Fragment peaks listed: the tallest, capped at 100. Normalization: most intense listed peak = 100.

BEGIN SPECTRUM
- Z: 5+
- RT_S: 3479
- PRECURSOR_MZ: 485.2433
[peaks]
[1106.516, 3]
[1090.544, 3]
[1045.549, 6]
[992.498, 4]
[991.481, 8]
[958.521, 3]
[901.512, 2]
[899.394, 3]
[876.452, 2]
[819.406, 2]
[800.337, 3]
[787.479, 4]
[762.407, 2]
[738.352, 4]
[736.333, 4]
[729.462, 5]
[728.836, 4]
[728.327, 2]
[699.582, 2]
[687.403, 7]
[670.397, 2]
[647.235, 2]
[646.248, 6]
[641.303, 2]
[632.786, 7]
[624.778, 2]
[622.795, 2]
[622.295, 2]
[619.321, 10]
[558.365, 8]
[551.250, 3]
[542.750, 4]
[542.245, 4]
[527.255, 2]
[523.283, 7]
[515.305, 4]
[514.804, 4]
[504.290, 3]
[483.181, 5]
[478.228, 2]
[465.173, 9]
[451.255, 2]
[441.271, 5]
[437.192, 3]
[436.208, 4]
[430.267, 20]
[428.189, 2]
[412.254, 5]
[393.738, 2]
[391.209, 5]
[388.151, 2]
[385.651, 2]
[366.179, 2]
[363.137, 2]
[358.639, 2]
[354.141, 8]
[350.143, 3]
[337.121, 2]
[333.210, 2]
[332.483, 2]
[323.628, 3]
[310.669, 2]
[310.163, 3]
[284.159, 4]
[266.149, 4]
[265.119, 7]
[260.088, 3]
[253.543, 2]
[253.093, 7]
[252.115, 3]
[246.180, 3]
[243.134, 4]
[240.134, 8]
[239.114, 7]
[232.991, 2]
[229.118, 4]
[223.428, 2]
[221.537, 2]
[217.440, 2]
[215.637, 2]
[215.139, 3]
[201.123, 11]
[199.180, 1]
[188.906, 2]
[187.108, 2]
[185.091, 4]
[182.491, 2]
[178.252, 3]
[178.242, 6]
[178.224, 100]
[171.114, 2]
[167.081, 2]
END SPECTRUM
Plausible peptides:
- YETHDPGVHLDISGDVEKPSVK (99%)
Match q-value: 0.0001; Taxon: Arabidopsis thaliana; Precursor neutral mass: 2421.180 Da
Annotation: 215.637: y(4) 2+, 246.180: y(2), 260.088: internal-SGD, 265.119: a(2), 266.149: internal-PSV-H2O, 284.159: internal-PSV, 323.628: b(5) 2+, 333.210: y(3), 354.141: internal-THD, 366.179: internal-HLD, 391.209: internal-PGVH, 393.738: y(7) 2+, 412.254: y(4)-H2O, 430.267: y(4), 451.255: y(8) 2+, 483.181: internal-ETHD, 504.290: internal-PGVHL, 523.283: y(10) 2+, 558.365: y(5), 619.321: internal-PGVHLD, 622.295: b(17) 3+, 632.786: b(11) 2+, 646.248: b(5), 687.403: y(6), 762.407: y(14) 2+, 899.394: b(8), 901.512: y(8), 958.521: y(9), 1045.549: y(10)

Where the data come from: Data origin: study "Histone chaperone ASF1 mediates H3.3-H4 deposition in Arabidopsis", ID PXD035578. Species sampled: Arabidopsis thaliana. Enzyme: trypsin. The technique used to fragment the peptides was HCD.